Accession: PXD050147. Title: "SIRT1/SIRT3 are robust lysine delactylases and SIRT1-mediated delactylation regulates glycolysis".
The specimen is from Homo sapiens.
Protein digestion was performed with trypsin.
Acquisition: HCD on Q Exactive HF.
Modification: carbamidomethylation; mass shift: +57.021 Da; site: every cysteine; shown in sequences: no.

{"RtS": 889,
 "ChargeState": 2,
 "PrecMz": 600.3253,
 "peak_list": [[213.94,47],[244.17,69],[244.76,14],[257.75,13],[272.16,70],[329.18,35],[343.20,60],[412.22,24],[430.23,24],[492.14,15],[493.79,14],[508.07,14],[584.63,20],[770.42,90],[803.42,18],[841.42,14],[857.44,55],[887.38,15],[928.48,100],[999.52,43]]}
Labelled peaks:
244.17: a2
272.16: b2
343.20: b3
412.22: b4-H2O
430.23: b4
770.42: y7
857.44: y8
928.48: y9
999.52: y10
Proposed peptide: K(+72.02)AASPSPQSVR
Confidence: uncertain
Next best: nothing close
Neutral mass: 1198.636 Da